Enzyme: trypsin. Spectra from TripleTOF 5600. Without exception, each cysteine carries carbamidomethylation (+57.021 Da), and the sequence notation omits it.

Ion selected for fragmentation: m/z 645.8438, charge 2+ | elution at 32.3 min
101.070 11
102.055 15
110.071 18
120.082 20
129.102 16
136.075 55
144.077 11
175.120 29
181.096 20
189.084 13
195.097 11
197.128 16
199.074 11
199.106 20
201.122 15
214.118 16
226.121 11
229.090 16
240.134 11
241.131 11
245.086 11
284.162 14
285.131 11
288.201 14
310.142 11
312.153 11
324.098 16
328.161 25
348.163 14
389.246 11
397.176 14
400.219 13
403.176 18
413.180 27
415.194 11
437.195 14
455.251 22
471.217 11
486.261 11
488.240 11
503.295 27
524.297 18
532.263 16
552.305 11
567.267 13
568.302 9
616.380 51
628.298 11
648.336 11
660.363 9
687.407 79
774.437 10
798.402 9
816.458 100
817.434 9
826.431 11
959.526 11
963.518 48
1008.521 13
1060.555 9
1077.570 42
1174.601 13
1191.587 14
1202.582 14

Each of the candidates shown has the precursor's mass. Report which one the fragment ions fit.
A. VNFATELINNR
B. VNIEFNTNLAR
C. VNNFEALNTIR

Option: C; peptide: VNNFEALNTIR. How many b and y ions does each candidate match? 3 for A, 3 for B and 11 for C.

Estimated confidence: confident, 99%
Fragment assignments:
mz,ion
102.055,immonium E
120.082,immonium F
175.120,y(1)
214.118,b(2)
288.201,y(2)
328.161,b(3)
389.246,y(3)
400.219,y(7)-17^2
486.261,y(4)-17
503.295,y(4)
616.380,y(5)
687.407,y(6)
816.458,y(7)
963.518,y(8)
1060.555,y(9)-17
1077.570,y(9)
1174.601,y(10)-17